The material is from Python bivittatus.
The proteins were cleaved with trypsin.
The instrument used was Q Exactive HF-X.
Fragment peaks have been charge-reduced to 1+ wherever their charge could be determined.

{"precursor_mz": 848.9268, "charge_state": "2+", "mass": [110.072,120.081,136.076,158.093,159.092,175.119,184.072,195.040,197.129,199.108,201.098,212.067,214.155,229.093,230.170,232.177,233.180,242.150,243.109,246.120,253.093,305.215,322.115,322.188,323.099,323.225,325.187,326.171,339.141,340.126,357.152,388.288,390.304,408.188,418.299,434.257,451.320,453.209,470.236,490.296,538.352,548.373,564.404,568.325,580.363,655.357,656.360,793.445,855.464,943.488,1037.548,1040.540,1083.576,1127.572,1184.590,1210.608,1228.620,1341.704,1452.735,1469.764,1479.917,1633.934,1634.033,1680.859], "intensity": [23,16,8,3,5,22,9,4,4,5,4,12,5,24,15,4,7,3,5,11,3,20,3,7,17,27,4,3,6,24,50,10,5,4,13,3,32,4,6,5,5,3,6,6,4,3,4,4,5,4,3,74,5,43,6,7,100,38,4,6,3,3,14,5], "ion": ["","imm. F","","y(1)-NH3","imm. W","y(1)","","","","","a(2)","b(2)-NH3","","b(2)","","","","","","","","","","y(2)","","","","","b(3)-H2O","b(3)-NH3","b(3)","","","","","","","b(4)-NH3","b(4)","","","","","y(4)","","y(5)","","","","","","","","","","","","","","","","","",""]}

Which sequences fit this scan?
NNQITSPTWSFVFR (prob. 99%)